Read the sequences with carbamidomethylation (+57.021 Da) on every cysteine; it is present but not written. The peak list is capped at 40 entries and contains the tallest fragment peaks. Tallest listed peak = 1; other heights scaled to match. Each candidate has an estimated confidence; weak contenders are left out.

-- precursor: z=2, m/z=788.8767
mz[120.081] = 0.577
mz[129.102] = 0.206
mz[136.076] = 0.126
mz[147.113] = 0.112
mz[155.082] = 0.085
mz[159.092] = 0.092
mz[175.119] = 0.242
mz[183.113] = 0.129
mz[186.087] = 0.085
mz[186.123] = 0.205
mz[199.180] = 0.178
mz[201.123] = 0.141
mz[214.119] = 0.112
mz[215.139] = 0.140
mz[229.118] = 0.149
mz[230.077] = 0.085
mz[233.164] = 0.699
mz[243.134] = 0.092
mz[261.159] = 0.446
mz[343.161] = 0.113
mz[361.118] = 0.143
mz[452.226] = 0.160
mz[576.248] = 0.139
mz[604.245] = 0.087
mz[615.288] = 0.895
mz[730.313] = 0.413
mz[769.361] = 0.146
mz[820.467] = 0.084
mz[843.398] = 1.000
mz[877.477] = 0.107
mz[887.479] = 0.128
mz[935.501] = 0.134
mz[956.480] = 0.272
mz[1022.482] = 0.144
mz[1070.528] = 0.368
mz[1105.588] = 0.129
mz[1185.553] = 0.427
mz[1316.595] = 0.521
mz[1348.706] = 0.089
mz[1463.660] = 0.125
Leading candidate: IFMN(deam)NILDYGGYR
Match probability: 99%
Modified residues: deamidation on N4
Precursor mass error: -0.2 ppm
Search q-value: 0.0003
Neutral mass: 1575.739 Da
Order not fixed by the main ion series: G10-Y12
Assignments: {"y7": 843.398, "y5": 615.288, "a2": 233.164, "Imm-F": 120.081, "y11": 1316.595, "b2": 261.159, "y10": 1185.553, "y6": 730.313, "y9": 1070.528, "y8": 956.480, "y1": 175.119, "y4": 452.226, "int LD": 229.118, "int MN(deam)N": 361.118, "int LD-CO": 201.123, "Imm-Y": 136.076, "y12": 1463.660, "int N(deam)NI": 343.161, "b5-NH3": 604.245, "int N(deam)N": 230.077}

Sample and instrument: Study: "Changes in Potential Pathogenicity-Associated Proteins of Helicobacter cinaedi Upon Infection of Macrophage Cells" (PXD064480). Organism: Helicobacter cinaedi CCUG 18818 = ATCC BAA-847. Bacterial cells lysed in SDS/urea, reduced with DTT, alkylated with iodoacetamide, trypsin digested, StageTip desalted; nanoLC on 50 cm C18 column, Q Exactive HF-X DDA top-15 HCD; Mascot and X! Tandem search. Sample conditions: strain: ATCC BAA-847. The protein sample was treated with trypsin for digestion.